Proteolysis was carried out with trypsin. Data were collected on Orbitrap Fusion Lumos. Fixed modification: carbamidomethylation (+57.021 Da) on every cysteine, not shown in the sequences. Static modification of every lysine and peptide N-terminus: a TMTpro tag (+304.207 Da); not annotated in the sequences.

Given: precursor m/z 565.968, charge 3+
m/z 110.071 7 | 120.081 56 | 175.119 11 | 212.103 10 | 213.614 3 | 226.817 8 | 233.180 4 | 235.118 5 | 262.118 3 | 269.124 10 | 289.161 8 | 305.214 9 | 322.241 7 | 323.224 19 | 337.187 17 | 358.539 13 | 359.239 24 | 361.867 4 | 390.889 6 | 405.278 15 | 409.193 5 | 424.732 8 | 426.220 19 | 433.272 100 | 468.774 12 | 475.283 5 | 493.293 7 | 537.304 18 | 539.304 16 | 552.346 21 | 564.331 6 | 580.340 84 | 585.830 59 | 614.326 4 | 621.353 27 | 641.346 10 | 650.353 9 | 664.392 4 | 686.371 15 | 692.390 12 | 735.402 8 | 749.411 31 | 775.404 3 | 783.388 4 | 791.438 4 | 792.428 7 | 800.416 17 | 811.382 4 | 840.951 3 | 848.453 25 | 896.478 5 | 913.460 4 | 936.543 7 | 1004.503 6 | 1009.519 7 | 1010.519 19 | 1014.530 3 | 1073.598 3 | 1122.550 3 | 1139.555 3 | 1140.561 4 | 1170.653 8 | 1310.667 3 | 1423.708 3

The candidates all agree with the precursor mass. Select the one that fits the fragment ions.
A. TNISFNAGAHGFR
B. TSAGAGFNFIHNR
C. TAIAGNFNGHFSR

B

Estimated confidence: near certain, 99%
Peak labels:
  110.071 imm H
  120.081 imm F
  175.119 y1
  213.614 y3²⁺
  289.161 y2
  305.214 tag ion
  409.193 y3-NH3
  426.220 y3
  475.283 b2-H2O
  493.293 b2
  539.304 y4
  564.331 b3
  621.353 b4
  664.392 a5
  686.371 y5
  692.390 b5
  749.411 b6
  783.388 y6-NH3
  800.416 y6
  896.478 b7
  1004.503 y8
  1010.519 b8
  1140.561 b9-NH3